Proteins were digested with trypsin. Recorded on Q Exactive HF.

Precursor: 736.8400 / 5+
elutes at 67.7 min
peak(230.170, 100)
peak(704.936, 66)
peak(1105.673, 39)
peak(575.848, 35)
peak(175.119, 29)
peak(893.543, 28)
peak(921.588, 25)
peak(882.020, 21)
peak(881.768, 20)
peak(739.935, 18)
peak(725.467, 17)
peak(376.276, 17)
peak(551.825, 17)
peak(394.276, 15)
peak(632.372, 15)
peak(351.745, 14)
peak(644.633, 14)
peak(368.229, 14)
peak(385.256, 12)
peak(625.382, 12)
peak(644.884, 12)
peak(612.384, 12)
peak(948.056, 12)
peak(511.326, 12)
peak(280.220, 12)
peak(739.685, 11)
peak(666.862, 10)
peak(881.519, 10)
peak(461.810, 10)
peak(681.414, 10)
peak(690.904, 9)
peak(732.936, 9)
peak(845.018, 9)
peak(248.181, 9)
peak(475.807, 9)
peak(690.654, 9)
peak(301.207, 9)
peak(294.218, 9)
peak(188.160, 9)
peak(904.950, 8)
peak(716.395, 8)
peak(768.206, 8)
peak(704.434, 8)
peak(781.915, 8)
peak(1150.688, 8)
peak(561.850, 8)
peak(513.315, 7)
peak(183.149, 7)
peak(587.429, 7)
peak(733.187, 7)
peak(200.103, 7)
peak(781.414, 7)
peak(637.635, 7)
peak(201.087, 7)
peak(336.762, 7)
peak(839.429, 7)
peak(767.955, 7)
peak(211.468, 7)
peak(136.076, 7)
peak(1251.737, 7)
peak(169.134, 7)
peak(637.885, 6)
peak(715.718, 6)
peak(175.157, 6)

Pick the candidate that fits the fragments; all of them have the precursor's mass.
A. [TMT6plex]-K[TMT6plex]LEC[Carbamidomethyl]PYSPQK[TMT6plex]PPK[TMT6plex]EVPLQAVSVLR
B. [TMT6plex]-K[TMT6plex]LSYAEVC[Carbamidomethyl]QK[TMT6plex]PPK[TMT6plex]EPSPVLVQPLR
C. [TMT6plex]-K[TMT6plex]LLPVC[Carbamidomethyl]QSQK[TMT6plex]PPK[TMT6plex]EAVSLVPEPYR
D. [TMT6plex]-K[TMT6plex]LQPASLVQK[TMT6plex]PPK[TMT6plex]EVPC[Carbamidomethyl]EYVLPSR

B

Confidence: very strong
Peaks accounted for:
| m/z | ion |
|---|---|
| 136.08 | imm(Y) |
| 175.12 | y_1 |
| 230.17 | whole tag |
| 294.22 | b_1²⁺ |
| 368.23 | y_3-NH3 |
| 385.26 | y_3 |
| 394.28 | b_3²⁺ |
| 475.81 | b_4²⁺ |
| 511.33 | b_5²⁺ |
| 513.32 | y_4 |
| 575.85 | b_6²⁺ |
| 587.43 | b_1 |
| 612.38 | y_5 |
| 625.38 | b_7²⁺ |
| 632.37 | b_10³⁺ |
| 681.41 | internal PPK[TMT6plex]E |
| 725.47 | y_6 |
| 845.02 | y_13²⁺ |
| 893.54 | y_14²⁺ |
| 921.59 | y_8 |
| 948.06 | b_10²⁺ |
| 1105.67 | y_10 |
| 1150.69 | b_6 |